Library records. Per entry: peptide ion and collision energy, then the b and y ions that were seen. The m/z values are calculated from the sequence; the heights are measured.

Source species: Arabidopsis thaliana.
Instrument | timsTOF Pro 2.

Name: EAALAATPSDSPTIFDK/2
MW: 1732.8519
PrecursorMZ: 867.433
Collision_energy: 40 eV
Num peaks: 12
272.124 100 b3
385.208 52 b4
456.245 52 b5
527.282 61 b6
628.330 88 b7
720.393 63 y6
725.383 38 b8
807.425 86 y7
922.452 41 y8
1106.536 64 y10
1207.584 69 y11
1278.621 31 y12

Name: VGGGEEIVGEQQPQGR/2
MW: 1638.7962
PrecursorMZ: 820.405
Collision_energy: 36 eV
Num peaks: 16
360.199 49 y3
457.252 89 y4
529.225 51 b6
585.310 30 y5
642.309 56 b7
713.369 36 y6
741.378 39 b8
842.411 31 y7
899.433 100 y8
927.442 60 b10
998.501 51 y9
1111.585 36 y10
1183.559 58 b12
1240.628 40 y11
1280.612 17 b13
1369.671 10 y12

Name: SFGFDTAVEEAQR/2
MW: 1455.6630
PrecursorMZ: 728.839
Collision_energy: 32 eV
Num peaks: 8
292.129 65 b3
632.300 58 y5
731.368 77 y6
802.405 100 y7
903.453 54 y8
1018.480 41 y9
1165.548 70 y10
1222.570 69 y11

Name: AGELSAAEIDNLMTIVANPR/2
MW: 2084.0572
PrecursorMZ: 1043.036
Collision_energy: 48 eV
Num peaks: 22
272.172 58 y2
386.215 43 y3
457.252 42 y4
458.225 45 b5
529.262 100 b6
556.320 57 y5
600.299 58 b7
669.404 48 y6
729.341 11 b8
770.452 20 y7
842.425 36 b9
901.492 57 y8
957.452 28 b10
1014.576 32 y9
1128.619 31 y10
1184.579 43 b12
1243.646 34 y11
1315.620 25 b13
1356.730 36 y12
1556.810 19 y14
1627.847 16 y15
1628.820 31 b16

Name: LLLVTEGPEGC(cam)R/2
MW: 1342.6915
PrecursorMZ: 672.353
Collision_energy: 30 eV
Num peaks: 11
227.175 100 b2
340.259 57 b3
439.328 27 b4
618.266 70 y5
669.418 55 b6
675.288 62 y6
726.440 21 b7
804.331 40 y7
905.378 33 y8
1004.447 31 y9
1117.531 26 y10

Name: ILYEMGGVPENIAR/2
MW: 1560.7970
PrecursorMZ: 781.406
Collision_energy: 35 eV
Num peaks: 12
390.239 32 b3
473.283 22 y4
519.281 24 b4
650.322 36 b5
699.378 100 y6
798.447 21 y7
855.468 12 y8
863.433 30 b8
912.490 41 y9
1043.530 15 y10
1172.573 11 y11
1335.636 26 y12